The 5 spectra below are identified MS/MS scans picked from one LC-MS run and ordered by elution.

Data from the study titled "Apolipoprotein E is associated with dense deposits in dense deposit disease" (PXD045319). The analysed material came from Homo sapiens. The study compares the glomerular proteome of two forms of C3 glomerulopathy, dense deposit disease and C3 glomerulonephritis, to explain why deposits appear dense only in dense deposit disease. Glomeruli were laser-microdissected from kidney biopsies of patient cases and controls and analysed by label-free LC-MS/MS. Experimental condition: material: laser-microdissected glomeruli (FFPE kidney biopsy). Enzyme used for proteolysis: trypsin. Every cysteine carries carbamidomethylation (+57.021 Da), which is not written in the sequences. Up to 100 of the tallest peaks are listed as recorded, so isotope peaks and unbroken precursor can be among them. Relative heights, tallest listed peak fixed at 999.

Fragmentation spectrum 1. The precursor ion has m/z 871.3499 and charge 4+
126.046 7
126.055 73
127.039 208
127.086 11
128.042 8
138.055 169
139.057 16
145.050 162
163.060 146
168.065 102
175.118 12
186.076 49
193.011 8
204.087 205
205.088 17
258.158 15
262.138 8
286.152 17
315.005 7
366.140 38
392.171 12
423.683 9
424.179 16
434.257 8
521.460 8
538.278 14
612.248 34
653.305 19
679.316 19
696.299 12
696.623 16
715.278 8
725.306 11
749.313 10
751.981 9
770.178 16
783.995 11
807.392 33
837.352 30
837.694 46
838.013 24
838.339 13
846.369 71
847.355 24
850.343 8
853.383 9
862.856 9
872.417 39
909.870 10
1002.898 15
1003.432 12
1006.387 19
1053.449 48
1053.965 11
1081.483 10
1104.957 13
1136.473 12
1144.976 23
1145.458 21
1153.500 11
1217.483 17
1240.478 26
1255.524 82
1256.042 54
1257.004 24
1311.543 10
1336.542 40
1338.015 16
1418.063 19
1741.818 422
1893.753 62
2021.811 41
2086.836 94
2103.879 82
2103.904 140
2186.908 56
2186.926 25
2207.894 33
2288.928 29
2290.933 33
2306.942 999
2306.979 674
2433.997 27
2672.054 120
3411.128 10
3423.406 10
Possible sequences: {"VWQGHAN[+1378.4757]ASFCPHGYGCR": "90%"}
Calculated monoisotopic mass: 3481.3709 Da
Intensity explained: 34%
Peaks accounted for: oxonium HexNAc fragment 138.055, oxonium HexNAc fragment isotope 139.057, oxonium HexNAc-2H2O 168.065, y1+ 175.118, oxonium HexNAc-H2O 186.076, oxonium HexNAc 204.087, oxonium HexNAc isotope 205.088, a2+ 258.158, b2+ 286.152, oxonium HexHexNAc 366.140, y3+ 392.171, y5+ 612.248, y6+ 749.313, y7+ 846.369, y16++ 909.870, y8+ 1006.387, b10-NH3+ 1081.483, y10+ 1240.478, Y2++ 1255.524, Y3++ 1336.542, Y0+ 2103.904, Y1+ 2306.979

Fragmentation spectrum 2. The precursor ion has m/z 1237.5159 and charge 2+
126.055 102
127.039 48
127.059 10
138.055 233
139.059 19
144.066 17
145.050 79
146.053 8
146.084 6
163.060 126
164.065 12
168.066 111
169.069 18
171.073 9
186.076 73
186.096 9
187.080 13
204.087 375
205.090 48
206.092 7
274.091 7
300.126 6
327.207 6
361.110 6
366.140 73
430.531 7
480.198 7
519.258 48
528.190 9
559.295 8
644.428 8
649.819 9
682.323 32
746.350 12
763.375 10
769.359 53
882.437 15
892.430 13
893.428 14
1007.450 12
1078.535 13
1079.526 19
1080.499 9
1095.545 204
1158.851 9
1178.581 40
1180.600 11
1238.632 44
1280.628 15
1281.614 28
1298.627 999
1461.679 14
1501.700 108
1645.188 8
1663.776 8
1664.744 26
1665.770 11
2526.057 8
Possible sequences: {"VN[+1378.4757]ISYWEGK": "90%"}
Calculated monoisotopic mass: 2473.0153 Da
Intensity explained: 77%
Peaks accounted for: oxonium HexNAc fragment 138.055, oxonium HexNAc fragment isotope 139.059, oxonium HexNAc fragment 144.066, oxonium HexNAc-2H2O 168.066, oxonium HexNAc-2H2O isotope 169.069, oxonium HexNAc-H2O 186.076, oxonium HexNAc-H2O isotope 187.080, oxonium HexNAc 204.087, oxonium HexNAc isotope 205.090, oxonium HexNAc 2nd isotope 206.092, oxonium HexHexNAc 366.140, y4+ 519.258, y5+ 682.323, b6-NH3+ 746.350, b6+ 763.375, y6+ 769.359, y7+ 882.437, b7+ 892.430, b7+ isotope 893.428, Y0+ 1095.545, Y1+ 1298.627, Y2+ 1501.700

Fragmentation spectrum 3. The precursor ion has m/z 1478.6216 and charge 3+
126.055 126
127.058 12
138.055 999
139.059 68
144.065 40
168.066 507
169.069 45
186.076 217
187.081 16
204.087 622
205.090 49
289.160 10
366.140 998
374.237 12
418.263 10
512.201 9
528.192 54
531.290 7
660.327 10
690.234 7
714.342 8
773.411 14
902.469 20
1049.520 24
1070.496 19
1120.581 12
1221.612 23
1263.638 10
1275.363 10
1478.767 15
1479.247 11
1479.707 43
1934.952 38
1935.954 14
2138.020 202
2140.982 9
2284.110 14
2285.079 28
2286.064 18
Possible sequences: {"TLAGEN[+2498.9039]QTAFEIEELNR": "90%"}
Calculated monoisotopic mass: 4432.8420 Da
Intensity explained: 91%
Peaks accounted for: oxonium HexNAc fragment 138.055, oxonium HexNAc fragment isotope 139.059, oxonium HexNAc fragment 144.065, oxonium HexNAc-2H2O 168.066, oxonium HexNAc-2H2O isotope 169.069, oxonium HexNAc-H2O 186.076, oxonium HexNAc-H2O isotope 187.081, oxonium HexNAc 204.087, oxonium HexNAc isotope 205.090, y2+ 289.160, oxonium HexHexNAc 366.140, oxonium Hex2HexNAc 528.192, y5+ 660.327, y6+ 773.411, y8+ 1049.520, y10+ 1221.612, Y0+ 1934.952, Y0+ isotope 1935.954, Y1+ 2138.020

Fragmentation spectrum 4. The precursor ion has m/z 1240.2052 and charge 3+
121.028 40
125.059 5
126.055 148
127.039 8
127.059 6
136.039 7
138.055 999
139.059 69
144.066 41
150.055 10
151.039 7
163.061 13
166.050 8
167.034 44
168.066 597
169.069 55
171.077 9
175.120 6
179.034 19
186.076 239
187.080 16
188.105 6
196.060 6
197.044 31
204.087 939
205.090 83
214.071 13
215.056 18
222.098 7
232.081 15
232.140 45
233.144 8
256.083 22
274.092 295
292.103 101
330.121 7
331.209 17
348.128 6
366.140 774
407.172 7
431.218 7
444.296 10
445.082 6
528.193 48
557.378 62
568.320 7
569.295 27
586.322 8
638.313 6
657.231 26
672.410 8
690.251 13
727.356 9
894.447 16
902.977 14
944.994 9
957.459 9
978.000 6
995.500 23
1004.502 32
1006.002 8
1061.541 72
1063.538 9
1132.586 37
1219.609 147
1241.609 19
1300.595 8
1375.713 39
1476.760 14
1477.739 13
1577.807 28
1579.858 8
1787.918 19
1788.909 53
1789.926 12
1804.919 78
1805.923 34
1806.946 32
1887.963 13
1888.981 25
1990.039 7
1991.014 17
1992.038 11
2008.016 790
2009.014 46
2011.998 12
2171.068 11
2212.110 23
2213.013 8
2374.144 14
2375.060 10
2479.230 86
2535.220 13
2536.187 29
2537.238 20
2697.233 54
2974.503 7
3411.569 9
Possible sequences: {"LN[+1913.6770]TTGVSAGCTADLLVGR": "90%"}
Calculated monoisotopic mass: 3717.5919 Da
Intensity explained: 84%
Peaks accounted for: oxonium HexNAc fragment 138.055, oxonium HexNAc fragment isotope 139.059, oxonium HexNAc fragment 144.066, oxonium HexNAc-2H2O 168.066, oxonium HexNAc-2H2O isotope 169.069, oxonium HexNAc-H2O 186.076, oxonium HexNAc-H2O isotope 187.080, oxonium HexNAc 204.087, oxonium HexNAc isotope 205.090, y2+ 232.140, y2+ isotope 233.144, oxonium NeuAc-H2O 274.092, oxonium NeuAc 292.103, y3+ 331.209, oxonium HexHexNAc 366.140, y4+ 444.296, oxonium Hex2HexNAc 528.193, y5+ 557.378, b6-NH3+ 569.295, oxonium HexHexNAcNeuAc 657.231, Y0++ 902.977, y9+ 1004.502, y10+ 1061.541, y11+ 1132.586, y12+ 1219.609, y14+ 1375.713, y15+ 1476.760, y16+ 1577.807, Y0+ 1804.919, Y0+ isotope 1805.923, Y1+ 2008.016, Y1+ isotope 2009.014, Y4+ 2535.220, Y5+ 2697.233

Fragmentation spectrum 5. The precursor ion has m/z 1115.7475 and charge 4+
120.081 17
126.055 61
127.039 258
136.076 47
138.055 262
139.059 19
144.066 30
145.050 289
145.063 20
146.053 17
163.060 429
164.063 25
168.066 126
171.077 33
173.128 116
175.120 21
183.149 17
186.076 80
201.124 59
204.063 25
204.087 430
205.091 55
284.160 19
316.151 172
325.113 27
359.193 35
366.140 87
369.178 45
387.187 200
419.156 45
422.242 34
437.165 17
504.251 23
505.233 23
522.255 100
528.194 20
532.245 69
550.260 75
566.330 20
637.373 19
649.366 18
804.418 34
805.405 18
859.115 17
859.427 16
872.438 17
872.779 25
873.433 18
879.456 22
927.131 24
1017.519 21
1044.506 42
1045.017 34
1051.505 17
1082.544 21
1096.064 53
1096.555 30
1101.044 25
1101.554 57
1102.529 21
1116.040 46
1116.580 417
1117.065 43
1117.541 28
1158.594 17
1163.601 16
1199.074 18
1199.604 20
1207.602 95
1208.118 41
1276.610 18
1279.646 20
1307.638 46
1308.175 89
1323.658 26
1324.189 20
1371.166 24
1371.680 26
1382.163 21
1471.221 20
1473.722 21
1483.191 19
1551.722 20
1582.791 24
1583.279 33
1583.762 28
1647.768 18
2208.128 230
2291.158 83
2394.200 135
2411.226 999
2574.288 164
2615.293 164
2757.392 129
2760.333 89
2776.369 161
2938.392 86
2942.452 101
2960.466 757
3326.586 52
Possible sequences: {"SLDAYPILNQAQALEN[+1702.5813]HTEVQFQK": "90%"}
Calculated monoisotopic mass: 4458.9583 Da
Intensity explained: 40%
Peaks accounted for: imm(F) 120.081, imm(Y) 136.076, oxonium HexNAc fragment 138.055, oxonium HexNAc fragment isotope 139.059, oxonium HexNAc fragment 144.066, oxonium HexNAc-2H2O 168.066, a2+ 173.128, oxonium HexNAc-H2O 186.076, b2+ 201.124, oxonium HexNAc 204.087, oxonium HexNAc isotope 205.091, b3+ 316.151, a4+ 359.193, oxonium HexHexNAc 366.140, b4-H2O+ 369.178, b4+ 387.187, y3+ 422.242, a5+ 522.255, oxonium Hex2HexNAc 528.194, b5-H2O+ 532.245, b5+ 550.260, internal PILNQ 566.330, internal PILNQA 637.373, y5+ 649.366, y7+ 879.456, y19-NH3++ 1096.064, b20+ 2208.128, Y0+ 2757.392, Y1+ 2960.466